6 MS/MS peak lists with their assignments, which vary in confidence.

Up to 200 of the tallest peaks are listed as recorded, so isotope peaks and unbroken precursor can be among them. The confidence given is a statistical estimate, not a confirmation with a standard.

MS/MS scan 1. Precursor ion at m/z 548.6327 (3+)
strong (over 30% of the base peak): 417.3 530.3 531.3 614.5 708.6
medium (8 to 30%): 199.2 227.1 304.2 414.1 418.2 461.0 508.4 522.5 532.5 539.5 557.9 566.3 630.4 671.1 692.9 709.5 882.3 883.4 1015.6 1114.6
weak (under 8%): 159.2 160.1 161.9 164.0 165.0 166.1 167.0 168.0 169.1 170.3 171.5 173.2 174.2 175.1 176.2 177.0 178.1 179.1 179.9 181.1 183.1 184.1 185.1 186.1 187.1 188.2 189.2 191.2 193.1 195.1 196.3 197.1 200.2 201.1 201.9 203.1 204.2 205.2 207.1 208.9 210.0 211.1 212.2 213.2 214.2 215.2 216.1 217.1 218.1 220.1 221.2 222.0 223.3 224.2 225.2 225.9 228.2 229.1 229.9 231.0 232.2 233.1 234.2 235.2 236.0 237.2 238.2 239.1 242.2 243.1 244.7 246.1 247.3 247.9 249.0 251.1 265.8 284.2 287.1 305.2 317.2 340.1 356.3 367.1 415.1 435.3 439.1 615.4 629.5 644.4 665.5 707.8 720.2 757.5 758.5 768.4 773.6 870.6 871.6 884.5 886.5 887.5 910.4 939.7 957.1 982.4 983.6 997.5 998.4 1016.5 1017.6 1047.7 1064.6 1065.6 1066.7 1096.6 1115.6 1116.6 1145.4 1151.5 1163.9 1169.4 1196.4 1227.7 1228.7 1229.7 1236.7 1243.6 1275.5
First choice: LIT(+27.99)TNSVEEVILER
Conf.: 75%
Runners-up: LITT(+27.99)NSVEEVILER (confidence 10%)
Interpreted peaks for the leading candidate: 175.1 y1 +R, 304.2 y2 +E, 417.3 y3 +L, 530.3 y4 +I, 265.8 y4^2+, 629.5 y5 +V, 887.5 y7 +EE, 227.1 b2 +LI, 356.3 b3 +T(+27.99), 757.5 b7, 886.5 b8 +E, 1015.6 b9 +E, 508.4 b9^2+, 1114.6 b10 +V, 557.9 b10^2+, 1227.7 b11 +I, 614.5 b11^2+, 671.1 b12^2+ +L, 997.5 b9-18, 199.2 a2, 630.4 a6, 418.2 y3 isotope, 998.4 b9-18 isotope, 1016.5 b9 isotope, 1115.6 b10 isotope, 1228.7 b11 isotope

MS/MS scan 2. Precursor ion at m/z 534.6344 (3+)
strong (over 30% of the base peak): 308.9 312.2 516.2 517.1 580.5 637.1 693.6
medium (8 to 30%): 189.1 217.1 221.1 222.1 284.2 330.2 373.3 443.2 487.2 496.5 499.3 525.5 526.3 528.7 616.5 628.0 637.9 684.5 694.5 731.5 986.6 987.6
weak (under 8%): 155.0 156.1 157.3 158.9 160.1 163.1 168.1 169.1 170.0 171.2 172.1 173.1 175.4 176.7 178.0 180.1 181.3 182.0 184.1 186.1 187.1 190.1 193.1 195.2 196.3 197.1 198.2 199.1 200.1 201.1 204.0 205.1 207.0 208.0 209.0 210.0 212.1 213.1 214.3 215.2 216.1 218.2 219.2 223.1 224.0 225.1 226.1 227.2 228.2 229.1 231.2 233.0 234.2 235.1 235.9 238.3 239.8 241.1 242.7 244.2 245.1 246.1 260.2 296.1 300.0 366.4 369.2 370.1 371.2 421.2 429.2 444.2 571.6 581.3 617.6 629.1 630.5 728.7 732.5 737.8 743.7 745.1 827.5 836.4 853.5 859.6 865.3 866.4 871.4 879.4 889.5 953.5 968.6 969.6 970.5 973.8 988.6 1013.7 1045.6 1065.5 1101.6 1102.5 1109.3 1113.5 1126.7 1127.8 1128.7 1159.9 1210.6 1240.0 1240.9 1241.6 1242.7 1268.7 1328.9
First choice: DTLLWNKN(+0.98)DKLIK
Conf.: 98%
PTMs: deamidation on N8
Intensity explained: 59%
Interpreted peaks: 260.2 y2 +IK, 373.3 y3 +L, 187.1 y3^2+, 616.5 y5 +DK, 308.9 y5^2+, 731.5 y6 +N(+0.98), 366.4 y6^2+, 859.6 y7 +K, 487.2 y8^2+ +N, 580.5 y9^2+ +W, 637.1 y10^2+ +L, 693.6 y11^2+ +L, 496.5 y12^3+ +T, 217.1 b2 +DT, 330.2 b3 +L, 443.2 b4 +L, 871.4 b7 +WNK, 986.6 b8 +N(+0.98), 1101.6 b9 +D, 728.7 b12^2+ +KLI, 628.0 y10-18^2+, 684.5 y11-18^2+, 199.1 b2-18, 312.2 b3-18, 853.5 b7-18, 968.6 b8-18, 189.1 a2, 528.7 p-18^3+, 732.5 y6 isotope, 969.6 b8-18 isotope, 987.6 b8 isotope

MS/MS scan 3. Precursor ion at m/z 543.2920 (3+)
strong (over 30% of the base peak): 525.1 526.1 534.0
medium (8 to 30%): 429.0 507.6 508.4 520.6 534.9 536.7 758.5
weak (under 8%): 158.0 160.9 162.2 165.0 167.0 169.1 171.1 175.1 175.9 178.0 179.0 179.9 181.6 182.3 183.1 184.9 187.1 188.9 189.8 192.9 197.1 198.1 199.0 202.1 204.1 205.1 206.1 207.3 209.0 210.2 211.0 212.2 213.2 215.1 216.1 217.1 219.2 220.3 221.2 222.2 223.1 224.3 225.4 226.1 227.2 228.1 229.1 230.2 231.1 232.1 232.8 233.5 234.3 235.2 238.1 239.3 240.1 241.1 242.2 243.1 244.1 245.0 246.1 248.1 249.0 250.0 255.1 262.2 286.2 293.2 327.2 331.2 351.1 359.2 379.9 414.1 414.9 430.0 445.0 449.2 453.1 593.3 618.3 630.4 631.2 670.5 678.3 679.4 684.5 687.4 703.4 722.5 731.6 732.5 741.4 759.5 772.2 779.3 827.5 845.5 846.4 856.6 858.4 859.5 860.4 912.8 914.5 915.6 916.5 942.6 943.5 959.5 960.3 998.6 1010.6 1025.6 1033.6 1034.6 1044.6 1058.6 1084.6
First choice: EHVSGTKESELAAIR as its M+1 isotope
Conf.: 60%
Interpreted peaks: 359.2 y3 +AIR, 453.1 b4, 525.1 y5-18, 593.3 b6-18, 534.0 b10-18^2+ or b10-17^2+

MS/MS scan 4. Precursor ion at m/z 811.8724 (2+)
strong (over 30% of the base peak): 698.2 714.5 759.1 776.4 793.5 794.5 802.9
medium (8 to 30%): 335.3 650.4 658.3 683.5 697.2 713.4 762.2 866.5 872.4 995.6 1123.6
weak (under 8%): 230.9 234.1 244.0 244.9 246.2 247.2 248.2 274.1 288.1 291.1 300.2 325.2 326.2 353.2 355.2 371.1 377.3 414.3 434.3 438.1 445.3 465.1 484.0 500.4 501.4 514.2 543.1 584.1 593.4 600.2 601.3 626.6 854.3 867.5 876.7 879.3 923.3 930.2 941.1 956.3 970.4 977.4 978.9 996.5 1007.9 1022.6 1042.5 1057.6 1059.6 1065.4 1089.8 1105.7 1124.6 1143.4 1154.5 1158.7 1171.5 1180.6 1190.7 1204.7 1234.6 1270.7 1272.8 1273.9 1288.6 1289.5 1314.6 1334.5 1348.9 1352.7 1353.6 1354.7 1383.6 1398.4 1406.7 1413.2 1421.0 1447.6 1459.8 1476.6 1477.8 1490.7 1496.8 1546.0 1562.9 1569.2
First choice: (+27.99)-IDNEKEDTSEVSTK
Conf.: 90%
PTMs: formylation on the N-terminus
Intensity explained: 20%
Interpreted peaks: 248.2 y2 +TK, 335.3 y3 +S, 434.3 y4 +V, 650.4 y6 +SE, 866.5 y8 +DT, 995.6 y9 +E, 1123.6 y10 +K, 371.1 b3 +(+27.99)-IDN, 500.4 b4 +E, 872.4 b7 +KED, 1288.6 b11, 977.4 y9-18, 1105.7 y10-18, 353.2 b3-18, 1042.5 b9-18, 1171.5 b10-18, 802.9 p-18^2+, 867.5 y8 isotope, 996.5 y9 isotope, 1124.6 y10 isotope, 1289.5 b11 isotope

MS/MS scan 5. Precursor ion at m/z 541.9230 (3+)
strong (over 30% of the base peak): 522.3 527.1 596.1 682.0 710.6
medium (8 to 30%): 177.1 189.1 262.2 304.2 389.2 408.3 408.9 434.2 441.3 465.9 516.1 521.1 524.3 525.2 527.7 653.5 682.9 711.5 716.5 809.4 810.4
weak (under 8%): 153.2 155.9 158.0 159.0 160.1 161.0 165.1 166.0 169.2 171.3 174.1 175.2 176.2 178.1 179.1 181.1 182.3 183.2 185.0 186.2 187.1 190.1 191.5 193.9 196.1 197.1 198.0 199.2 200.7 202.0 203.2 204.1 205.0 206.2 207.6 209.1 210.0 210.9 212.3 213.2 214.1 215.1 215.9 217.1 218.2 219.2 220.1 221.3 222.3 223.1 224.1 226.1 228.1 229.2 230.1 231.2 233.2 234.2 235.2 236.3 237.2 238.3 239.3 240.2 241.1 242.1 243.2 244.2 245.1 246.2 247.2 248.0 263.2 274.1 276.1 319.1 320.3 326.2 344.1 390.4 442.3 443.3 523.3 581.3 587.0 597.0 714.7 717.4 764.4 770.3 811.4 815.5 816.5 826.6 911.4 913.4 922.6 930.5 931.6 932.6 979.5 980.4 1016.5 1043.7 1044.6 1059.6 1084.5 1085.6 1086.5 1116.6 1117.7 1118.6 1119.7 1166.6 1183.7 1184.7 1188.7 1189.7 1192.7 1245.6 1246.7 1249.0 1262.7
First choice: (+57.02)-FGGDFLDFQVHER
Conf.: 85%
PTMs: carbamidomethylation on the N-terminus
Intensity explained: 60%
Interpreted peaks: 175.2 y1 +R, 304.2 y2 +E, 441.3 y3 +H, 815.5 y6 +FQV, 408.3 y6^2+, 930.5 y7 +D, 465.9 y7^2+, 522.3 y8^2+ +L, 596.1 y9^2+ +F, 653.5 y10^2+ +D, 682.0 y11^2+ +G, 710.6 y12^2+ +G, 262.2 b2 +(+57.02)-FG, 434.2 b4 +GD, 581.3 b5 +F, 809.4 b7 +LD, 716.5 b12-18^2+, 177.1 a1, 234.2 a2, 442.3 y3 isotope, 810.4 b7 isotope, 931.6 y7 isotope

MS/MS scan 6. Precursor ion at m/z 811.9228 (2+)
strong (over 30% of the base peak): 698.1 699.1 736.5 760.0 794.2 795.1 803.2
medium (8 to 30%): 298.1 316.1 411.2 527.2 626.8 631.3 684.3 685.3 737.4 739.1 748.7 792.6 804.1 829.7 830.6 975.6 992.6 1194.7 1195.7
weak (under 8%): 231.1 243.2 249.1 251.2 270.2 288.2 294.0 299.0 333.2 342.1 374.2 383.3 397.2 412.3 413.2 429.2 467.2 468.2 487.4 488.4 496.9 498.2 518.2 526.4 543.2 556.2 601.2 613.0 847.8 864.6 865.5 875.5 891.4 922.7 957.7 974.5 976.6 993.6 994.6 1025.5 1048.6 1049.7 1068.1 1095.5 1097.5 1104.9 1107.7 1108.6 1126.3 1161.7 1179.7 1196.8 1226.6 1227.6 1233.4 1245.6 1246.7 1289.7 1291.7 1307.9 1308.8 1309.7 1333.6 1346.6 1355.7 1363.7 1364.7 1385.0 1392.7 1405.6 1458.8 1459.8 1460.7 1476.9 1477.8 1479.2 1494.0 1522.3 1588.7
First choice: EE(+57.02)ISDQKPIEHIK
Conf.: 35%
Runners-up: E(+57.02)EISDQKPIEHIK (confidence 35%)
Interpreted peaks for the leading candidate: 397.2 y3 +HIK, 526.4 y4 +E, 736.5 y6 +PI, 864.6 y7 +K, 992.6 y8 +Q, 496.9 y8^2+, 1107.7 y9 +D, 1194.7 y10 +S, 1307.9 y11 +I, 316.1 b2 +EE(+57.02), 429.2 b3 +I, 631.3 b5 +SD, 1226.6 b10, 1363.7 b11 +H, 974.5 y8-18, 975.6 y8-17, 298.1 b2-18, 411.2 b3-18, 498.2 b4-18, 1458.8 b12-18, 288.2 a2, 803.2 p-18^2+, 737.4 y6 isotope, 865.5 y7 isotope, 976.6 y8-17 isotope, 993.6 y8 isotope, 1108.6 y9 isotope, 1195.7 y10 isotope, 1308.8 y11 isotope, 1364.7 b11 isotope

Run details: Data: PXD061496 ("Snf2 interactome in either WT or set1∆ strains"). The analysed material came from Saccharomyces cerevisiae. Digested with trypsin. MS/MS acquired on Orbitrap Fusion. Fragment m/z values are accurate only to about 0.5.